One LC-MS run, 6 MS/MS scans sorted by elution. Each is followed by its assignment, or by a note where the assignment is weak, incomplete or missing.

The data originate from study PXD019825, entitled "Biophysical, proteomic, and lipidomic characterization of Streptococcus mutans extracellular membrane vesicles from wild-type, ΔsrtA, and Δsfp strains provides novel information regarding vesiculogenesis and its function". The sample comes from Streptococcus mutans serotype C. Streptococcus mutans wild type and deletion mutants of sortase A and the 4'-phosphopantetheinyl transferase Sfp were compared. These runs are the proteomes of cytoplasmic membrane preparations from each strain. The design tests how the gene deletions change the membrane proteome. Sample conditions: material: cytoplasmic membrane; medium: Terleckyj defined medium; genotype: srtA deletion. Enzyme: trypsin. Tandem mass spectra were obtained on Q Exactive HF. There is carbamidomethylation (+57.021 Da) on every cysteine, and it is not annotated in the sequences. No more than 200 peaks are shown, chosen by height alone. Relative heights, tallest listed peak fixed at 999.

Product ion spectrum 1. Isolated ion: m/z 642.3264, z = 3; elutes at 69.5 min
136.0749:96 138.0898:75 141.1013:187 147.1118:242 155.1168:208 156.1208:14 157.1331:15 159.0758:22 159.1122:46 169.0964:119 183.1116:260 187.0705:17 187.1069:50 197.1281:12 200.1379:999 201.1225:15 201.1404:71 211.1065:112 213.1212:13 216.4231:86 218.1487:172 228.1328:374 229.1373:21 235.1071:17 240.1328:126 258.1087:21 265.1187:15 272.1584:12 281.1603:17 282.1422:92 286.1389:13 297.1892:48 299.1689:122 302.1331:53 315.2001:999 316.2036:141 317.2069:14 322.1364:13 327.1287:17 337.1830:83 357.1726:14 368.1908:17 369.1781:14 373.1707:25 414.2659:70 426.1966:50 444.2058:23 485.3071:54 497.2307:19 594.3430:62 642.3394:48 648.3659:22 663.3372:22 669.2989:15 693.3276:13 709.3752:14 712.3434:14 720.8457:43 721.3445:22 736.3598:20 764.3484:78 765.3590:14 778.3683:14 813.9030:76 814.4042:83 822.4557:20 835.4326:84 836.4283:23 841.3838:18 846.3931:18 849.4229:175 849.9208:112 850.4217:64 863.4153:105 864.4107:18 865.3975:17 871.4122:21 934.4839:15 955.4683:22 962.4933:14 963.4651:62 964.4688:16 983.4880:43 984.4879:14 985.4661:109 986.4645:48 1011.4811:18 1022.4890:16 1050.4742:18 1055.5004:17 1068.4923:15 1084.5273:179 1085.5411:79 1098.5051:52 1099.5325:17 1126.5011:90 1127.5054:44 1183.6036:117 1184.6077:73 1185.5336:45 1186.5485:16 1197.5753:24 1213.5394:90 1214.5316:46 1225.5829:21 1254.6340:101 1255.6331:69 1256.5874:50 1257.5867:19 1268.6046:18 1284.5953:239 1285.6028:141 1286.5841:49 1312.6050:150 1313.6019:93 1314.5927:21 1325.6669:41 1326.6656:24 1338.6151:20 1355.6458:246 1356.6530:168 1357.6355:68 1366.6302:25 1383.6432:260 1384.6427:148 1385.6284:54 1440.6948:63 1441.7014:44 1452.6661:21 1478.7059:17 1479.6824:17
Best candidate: none found

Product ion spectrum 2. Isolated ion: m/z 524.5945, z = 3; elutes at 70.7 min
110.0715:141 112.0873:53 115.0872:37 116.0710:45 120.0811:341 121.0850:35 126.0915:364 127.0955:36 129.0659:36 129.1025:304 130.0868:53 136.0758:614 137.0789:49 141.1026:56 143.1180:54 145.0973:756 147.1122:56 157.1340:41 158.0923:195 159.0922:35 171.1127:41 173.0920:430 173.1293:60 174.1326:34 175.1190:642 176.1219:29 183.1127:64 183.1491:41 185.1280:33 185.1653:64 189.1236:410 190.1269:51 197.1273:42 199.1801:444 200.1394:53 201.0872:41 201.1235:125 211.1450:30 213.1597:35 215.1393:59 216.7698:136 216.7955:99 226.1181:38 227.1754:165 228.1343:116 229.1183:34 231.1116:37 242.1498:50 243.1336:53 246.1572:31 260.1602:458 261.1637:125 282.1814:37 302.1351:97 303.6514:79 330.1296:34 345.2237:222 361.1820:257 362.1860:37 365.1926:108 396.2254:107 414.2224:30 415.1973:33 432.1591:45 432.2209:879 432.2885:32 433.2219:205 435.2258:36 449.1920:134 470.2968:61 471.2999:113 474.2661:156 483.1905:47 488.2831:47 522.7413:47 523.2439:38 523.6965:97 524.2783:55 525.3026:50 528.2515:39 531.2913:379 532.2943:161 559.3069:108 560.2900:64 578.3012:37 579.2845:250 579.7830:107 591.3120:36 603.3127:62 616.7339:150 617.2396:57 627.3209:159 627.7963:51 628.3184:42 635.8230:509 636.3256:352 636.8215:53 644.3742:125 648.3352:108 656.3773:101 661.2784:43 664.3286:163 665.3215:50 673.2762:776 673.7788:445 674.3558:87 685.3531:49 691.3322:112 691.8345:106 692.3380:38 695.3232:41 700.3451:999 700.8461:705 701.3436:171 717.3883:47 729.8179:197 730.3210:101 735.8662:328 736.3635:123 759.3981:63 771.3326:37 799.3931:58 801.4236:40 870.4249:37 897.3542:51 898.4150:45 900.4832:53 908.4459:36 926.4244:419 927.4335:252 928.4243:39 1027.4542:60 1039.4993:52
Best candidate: unknown

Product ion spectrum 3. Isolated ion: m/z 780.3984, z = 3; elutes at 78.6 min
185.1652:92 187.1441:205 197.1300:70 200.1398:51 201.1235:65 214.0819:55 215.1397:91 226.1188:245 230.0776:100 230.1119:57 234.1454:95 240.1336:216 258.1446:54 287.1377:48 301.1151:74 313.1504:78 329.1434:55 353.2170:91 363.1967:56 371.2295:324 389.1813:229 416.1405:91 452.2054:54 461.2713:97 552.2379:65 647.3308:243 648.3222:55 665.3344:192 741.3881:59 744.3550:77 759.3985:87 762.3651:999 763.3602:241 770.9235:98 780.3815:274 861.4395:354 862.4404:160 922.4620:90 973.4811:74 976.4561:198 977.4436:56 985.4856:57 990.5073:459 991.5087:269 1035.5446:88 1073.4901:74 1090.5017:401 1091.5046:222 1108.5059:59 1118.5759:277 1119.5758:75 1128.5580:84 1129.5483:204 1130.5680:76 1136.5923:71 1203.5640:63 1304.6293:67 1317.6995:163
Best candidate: EKLPQYYLTLNDVN[Deamidated]GENISK - almost certain, 98%
Peak annotations:
ion	m/z
int(LT-CO)	187.14
int(LT-H2O)	197.13
int(IS)	201.12
int(LT)	215.14
int(PQ)	226.12
int(ND)	230.08
y2	234.15
b2-H2O	240.13
b2	258.14
int(GEN)	301.12
int(NDV)	329.14
b3-H2O	353.22
b3	371.23
int(PQY)	389.18
int(N[Deamidated]GEN)	416.14
y4	461.27
y6	647.33
b6-H2O	741.39
y7-H2O	744.36
b6	759.40
y7	762.37
y8	861.44
y8 iso1	862.44
b7	922.46
y9	976.46
b8	1035.54
y10-NH3	1073.49
y10	1090.50
y10 iso1	1091.50
b9-H2O	1118.58
b9-H2O iso1	1119.58
b9	1136.59
y11	1203.56
y12	1304.63

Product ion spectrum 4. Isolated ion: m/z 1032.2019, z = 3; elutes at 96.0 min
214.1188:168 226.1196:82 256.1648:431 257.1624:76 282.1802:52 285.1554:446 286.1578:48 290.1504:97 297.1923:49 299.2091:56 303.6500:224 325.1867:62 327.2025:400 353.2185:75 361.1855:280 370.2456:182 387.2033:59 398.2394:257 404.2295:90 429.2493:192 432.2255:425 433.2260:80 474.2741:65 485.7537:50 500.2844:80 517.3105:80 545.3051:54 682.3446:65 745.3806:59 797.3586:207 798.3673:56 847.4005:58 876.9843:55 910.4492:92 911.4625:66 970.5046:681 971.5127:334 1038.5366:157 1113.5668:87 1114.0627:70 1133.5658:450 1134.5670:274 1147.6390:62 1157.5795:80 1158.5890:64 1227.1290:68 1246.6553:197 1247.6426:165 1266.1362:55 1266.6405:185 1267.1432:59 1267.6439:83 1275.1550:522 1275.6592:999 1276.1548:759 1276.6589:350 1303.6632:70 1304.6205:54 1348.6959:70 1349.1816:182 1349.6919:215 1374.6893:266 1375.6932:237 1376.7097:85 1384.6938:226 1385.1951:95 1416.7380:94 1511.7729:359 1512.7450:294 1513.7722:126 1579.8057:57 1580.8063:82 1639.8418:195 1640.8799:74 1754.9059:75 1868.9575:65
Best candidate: AAIAAFPGAVLEDDIKHQ[Deamidated]IYPQAANAVGSR - less likely, 35%; alternatively anything else - more likely than not, 65%
Peak annotations:
ion	m/z
int(PQ)	226.12
b3	256.16
int(NAV)	285.16
int(NAV) iso1	286.16
int(AAF)	290.15
a4	299.21
int(PGAV)	325.19
b4	327.20
a5	370.25
int(AAFP)	387.20
b5	398.24
y10 2+	485.75
a6	517.31
b6	545.31
y8	745.38
y10	970.50
y10 iso1	971.51
y20 2+	1113.57
y20 2+ iso1	1114.06
y11	1133.57
y11 iso1	1134.57
y23 2+	1227.13
y12	1246.66
y24-H2O 2+	1266.64
y24-H2O 2+ iso1	1267.14
y24-H2O 2+ iso2	1267.64
y24 2+	1275.66
y24 2+ iso1	1276.15
y24 2+ iso2	1276.66
b25 2+	1303.66
y25 2+	1349.18
y25 2+ iso1	1349.69
y26 2+	1384.69
y26 2+ iso1	1385.20
y14	1512.75
y15	1640.88
y17	1868.96

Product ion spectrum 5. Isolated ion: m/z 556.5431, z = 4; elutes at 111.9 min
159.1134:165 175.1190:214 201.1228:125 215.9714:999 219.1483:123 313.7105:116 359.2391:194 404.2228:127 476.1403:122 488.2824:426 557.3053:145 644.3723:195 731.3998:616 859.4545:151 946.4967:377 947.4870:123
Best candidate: VFGGLTLLDTMQSQSGVEAIR via the M+1 peak - highly likely, 90%
Peak annotations:
ion	m/z
y1	175.12
a2	219.15
y3	359.24
y4	488.28
y6	644.37
y7	731.40
y8	859.45
y9	946.50

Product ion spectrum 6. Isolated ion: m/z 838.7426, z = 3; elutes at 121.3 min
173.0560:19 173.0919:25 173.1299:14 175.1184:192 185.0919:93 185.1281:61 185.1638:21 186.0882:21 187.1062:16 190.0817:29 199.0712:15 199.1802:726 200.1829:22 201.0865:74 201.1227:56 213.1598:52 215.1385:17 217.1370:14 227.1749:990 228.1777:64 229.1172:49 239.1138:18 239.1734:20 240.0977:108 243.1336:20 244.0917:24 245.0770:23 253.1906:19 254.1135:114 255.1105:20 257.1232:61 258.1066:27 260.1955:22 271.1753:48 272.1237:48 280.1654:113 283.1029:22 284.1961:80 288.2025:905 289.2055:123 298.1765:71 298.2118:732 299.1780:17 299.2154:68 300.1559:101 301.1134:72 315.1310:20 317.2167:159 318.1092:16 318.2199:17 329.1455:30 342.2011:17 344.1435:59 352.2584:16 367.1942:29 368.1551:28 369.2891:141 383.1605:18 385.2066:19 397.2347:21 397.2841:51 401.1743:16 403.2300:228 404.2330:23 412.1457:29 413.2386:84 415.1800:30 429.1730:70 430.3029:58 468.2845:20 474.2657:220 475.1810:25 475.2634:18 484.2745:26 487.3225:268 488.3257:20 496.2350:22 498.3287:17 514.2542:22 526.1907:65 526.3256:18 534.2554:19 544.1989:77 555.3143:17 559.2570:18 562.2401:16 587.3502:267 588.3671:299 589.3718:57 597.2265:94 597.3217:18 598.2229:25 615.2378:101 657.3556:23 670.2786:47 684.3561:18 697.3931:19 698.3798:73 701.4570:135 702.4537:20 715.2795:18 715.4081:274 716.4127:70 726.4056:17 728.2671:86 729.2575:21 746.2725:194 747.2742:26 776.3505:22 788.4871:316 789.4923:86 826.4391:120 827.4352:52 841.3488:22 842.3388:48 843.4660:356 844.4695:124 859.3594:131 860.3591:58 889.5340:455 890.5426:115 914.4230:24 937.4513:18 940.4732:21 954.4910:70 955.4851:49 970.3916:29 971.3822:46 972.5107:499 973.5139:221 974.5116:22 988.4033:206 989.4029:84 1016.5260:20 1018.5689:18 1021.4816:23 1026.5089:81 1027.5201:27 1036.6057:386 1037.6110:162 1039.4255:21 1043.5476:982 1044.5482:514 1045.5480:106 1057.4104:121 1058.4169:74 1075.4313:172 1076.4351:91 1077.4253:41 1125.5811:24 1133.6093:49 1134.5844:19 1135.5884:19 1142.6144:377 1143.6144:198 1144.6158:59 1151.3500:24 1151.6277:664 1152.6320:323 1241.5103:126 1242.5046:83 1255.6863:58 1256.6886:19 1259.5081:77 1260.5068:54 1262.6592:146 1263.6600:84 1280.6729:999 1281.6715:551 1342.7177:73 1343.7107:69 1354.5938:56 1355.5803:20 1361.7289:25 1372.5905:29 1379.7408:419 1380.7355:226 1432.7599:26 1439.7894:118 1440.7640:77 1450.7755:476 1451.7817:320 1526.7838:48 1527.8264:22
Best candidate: N[Deamidated]GQGADAMLESPSLVAEQQLADLR - highly likely, 95%
Peak annotations:
ion	m/z
b2	173.06
int(AE-CO)	173.09
int(SL-CO)	173.13
y1	175.12
int(SP)	185.09
int(LA)	185.13
int(LV-CO)	185.16
int(GQ)	186.09
int(AE)	201.09
int(SL)	201.12
int(LV)	213.16
int(LE-CO)	215.14
int(DL)	229.12
int(EQ-H2O)	240.10
int(LE)	243.13
int(GAD)	244.09
int(SPS-H2O)	254.11
int(QQ)	257.12
int(EQ)	258.11
y2-NH3	271.18
int(SPS)	272.12
int(PSL-H2O)	280.17
b3-H2O	283.10
int(LVA)	284.20
y2	288.20
y2 iso1	289.21
int(PSL)	298.18
int(PSL) iso1	299.18
int(VAE)	300.16
b3	301.11
int(GADA)	315.13
int(DAM)	318.11
int(AEQ)	329.15
int(SPSL)	385.21
a5	401.17
y3	403.23
y3 iso1	404.23
b5-NH3	412.15
int(LVAE)	413.24
b5	429.17
y4	474.27
b6-H2O	526.19
b6	544.20
y5	587.35
b7-H2O	597.23
int(PSLVAE)	597.32
b7	615.24
y6-H2O	697.39
y6-NH3	698.38
y6	715.41
y6 iso1	716.41
b8-H2O	728.27
b8-NH3	729.26
b8	746.27
b8 iso1	747.27
y7-NH3	826.44
y7-NH3 iso1	827.44
b9-H2O	841.35
b9-NH3	842.34
y7	843.47
y7 iso1	844.47
b9	859.36
b9 iso1	860.36
y8-H2O	954.49
b10-H2O	970.39
b10-NH3	971.38
y8	972.51
y8 iso1	973.51
y8 iso2	974.51
b10	988.40
b10 iso1	989.40
y9-NH3	1026.51
y9-NH3 iso1	1027.52
y9	1043.55
y9 iso1	1044.55
y9 iso2	1045.55
b11-H2O	1057.41
b11-H2O iso1	1058.42
b11	1075.43
b11 iso1	1076.44
y10-NH3	1125.58
y10	1142.61
y10 iso1	1143.61
y10 iso2	1144.62
b13-H2O	1241.51
b13-H2O iso1	1242.50
y11	1255.69
y11 iso1	1256.69
b13	1259.51
b13 iso1	1260.51
y12	1342.72
y12 iso1	1343.71
b14-H2O	1354.59
b14-NH3	1355.58
b14	1372.59
y13	1439.79